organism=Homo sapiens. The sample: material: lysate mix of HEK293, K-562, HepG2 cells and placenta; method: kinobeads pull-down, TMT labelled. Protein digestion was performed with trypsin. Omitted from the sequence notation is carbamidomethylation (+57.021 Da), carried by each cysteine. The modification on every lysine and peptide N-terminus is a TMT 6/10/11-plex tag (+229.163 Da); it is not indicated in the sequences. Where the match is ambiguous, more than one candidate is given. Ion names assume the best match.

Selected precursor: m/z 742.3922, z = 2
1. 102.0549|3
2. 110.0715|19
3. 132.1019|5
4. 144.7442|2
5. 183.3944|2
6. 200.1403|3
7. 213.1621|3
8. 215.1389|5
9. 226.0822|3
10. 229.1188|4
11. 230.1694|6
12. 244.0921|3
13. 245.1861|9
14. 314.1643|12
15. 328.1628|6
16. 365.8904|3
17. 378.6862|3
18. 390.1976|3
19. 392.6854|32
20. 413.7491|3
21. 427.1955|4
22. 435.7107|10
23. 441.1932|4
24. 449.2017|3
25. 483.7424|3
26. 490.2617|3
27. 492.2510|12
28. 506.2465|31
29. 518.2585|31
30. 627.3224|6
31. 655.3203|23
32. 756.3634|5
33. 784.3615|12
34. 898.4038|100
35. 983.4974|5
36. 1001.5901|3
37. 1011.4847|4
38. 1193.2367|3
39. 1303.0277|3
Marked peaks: [(132.10, "y(1) +L"), (245.19, "y(2) +L"), (390.20, "b(1) +C"), (518.26, "b(2) +Q"), (655.32, "b(3) +H"), (784.36, "b(4) +E"), (898.40, "b(5) +N"), (1011.48, "b(6) +L"), (506.25, "b(6)²⁺"), (441.19, "b(5)-NH3²⁺"), (490.26, "a(2)"), (627.32, "a(3)"), (756.36, "a(4)"), (983.50, "a(6)"), (226.08, "EN-H2O internal"), (229.12, "VE internal"), (244.09, "EN internal"), (102.05, "E immonium"), (110.07, "H immonium"), (230.17, "whole tag")]
Likeliest peptide: CQHENLVELL 99%
Modifications: only the fixed ones; Formula: C61[13C]4H107N16[15N]O20S; Explained intensity: 71%; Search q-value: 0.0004; Protein match: Interleukin-1 receptor-associated kinase 4 (IRAK4, Q9NWZ3); Protein's organism: Homo sapiens; Termini: one end was not made by the enzyme; Order not shown by the fragments: V7-E8